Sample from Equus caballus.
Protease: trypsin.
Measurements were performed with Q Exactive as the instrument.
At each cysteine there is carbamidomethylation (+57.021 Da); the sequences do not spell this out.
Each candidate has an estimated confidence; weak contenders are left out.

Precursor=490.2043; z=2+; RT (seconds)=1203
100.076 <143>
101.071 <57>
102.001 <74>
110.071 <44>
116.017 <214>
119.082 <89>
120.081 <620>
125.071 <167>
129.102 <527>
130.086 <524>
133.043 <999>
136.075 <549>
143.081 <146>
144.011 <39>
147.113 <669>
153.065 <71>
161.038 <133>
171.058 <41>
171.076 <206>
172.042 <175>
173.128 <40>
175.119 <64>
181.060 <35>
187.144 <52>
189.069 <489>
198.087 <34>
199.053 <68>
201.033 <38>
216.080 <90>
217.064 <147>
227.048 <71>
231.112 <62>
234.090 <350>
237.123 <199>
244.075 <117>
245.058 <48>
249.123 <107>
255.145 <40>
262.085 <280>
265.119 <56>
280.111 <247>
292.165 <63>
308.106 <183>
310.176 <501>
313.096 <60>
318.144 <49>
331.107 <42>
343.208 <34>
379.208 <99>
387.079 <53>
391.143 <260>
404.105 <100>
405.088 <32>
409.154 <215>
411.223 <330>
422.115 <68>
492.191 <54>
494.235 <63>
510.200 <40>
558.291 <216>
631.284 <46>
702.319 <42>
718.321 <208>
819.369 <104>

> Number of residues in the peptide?
The peptide is 7 residues long.

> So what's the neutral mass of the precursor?
Result 978.394 Da; calc: (m/z − 1.00728) × 2.

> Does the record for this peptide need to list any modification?
No, there is none to report.

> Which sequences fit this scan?
CTCFTYK, 99%

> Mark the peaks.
{"imm(F)": 120.081, "y1-H2O+": 129.102, "y1-NH3+": 130.086, "a1+": 133.043, "imm(Y)": 136.075, "y1+": 147.113, "internal FT-H2O": 231.112, "a2+": 234.090, "internal TY-CO": 237.123, "b2-H2O+": 244.075, "internal FT": 249.123, "b2+": 262.085, "internal TY": 265.119, "internal CF-CO": 280.111, "y2-H2O+": 292.165, "internal CF": 308.106, "y2+": 310.176, "internal TCF-H2O": 391.143, "b3-H2O+": 404.105, "internal TCF": 409.154, "y3+": 411.223, "b3+": 422.115, "internal TCFT": 510.200, "y4+": 558.291, "y5+": 718.321, "y6+": 819.369}

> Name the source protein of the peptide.
Endothelin-3 (A0A9L0T1R5), residues 89 to 95; the same sequence is also encoded elsewhere (other genes: 4).

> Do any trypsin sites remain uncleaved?
No site was missed.

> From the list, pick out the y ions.
y1, y2, y3, y4, y5 and y6.